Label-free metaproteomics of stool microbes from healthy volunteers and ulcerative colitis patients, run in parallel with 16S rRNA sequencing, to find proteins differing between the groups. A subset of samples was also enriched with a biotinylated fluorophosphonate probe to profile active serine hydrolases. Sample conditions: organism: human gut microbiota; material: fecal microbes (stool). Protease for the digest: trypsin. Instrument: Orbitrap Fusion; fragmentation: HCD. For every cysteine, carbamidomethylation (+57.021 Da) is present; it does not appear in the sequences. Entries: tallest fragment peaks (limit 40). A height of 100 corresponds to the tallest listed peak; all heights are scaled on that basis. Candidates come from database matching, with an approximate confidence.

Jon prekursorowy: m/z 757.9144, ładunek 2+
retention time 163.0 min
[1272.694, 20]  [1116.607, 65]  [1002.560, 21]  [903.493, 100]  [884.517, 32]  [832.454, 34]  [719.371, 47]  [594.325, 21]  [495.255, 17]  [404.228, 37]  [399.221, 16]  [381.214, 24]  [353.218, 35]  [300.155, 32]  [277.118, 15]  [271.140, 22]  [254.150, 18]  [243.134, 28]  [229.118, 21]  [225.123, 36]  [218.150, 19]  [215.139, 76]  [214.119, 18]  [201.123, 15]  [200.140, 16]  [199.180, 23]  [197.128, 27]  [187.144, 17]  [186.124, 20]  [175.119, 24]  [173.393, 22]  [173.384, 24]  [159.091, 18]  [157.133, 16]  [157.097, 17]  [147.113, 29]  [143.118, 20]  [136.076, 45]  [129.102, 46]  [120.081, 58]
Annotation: y(8) = 903.493, a(2) = 215.139, y(10) = 1116.607, y(6) = 719.371, y(1)-H2O = 129.102, y(3) = 404.228, b(2)-H2O = 225.123, y(7) = 832.454, b(3) = 300.155, y(1) = 147.113, b(2) = 243.134, b(4)-H2O = 381.214, int GVN = 271.140, y(9) = 1002.560, b(6)-H2O = 594.325, int EV = 229.118, int VN-CO = 186.124, y(12) = 1272.694, y(2) = 218.150, int VN = 214.119, immonium W = 159.091, b(5)-H2O = 495.255, int GV = 157.097, b(4) = 399.221, y(2)-H2O = 200.140, y(2)-NH3 = 201.123
Peptide candidates:
1. ELGVNVALSEVWAK (99%)
Elemental formula: C69H111N17O21 | Monoisotopic mass: 1513.8140 Da | Precursor mass error: +0.1 ppm | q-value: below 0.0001